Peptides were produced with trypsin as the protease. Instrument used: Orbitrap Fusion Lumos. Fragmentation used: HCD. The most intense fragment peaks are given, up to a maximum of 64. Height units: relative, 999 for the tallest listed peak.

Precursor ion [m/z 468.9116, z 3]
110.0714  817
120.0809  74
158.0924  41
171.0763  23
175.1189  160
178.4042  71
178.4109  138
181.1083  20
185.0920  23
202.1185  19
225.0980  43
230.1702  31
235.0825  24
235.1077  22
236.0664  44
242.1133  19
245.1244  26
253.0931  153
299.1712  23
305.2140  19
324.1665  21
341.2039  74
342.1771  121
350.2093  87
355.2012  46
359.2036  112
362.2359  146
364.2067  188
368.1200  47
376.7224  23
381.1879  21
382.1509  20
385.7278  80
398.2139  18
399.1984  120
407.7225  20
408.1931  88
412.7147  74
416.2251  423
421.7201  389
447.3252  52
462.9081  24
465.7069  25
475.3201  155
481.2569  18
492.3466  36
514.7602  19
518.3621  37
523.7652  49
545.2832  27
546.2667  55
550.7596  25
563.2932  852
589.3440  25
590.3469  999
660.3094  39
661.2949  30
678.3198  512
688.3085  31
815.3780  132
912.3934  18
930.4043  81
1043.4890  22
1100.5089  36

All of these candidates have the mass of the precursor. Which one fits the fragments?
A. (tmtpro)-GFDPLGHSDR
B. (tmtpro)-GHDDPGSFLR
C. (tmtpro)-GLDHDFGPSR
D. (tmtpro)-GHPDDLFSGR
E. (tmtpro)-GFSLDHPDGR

Answer: C, (tmtpro)-GLDHDFGPSR.

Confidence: 0.99
Peak identities:
110.0714  H immonium
120.0809  F immonium
158.0924  y1-NH3
175.1189  y1
185.0920  internal PS
225.0980  internal DH-CO
242.1133  internal GPS
245.1244  y2-NH3
253.0931  internal DH
305.2140  intact tag
342.1771  y3-NH3
355.2012  b4-H2O++
359.2036  y3
362.2359  b1
364.2067  b4++
368.1200  internal DHD
398.2139  y4-H2O
399.1984  y4-NH3
408.1931  y7++
412.7147  b5-H2O++
416.2251  y4
421.7201  b5++
447.3252  a2
462.9081  p-H2O+++
465.7069  y8++
475.3201  b2
514.7602  b7-H2O++
523.7652  b7++
545.2832  y5-H2O
546.2667  y5-NH3
563.2932  y5
590.3469  b3
660.3094  y6-H2O
661.2949  y6-NH3
678.3198  y6
815.3780  y7
912.3934  y8-H2O
930.4043  y8
1043.4890  y9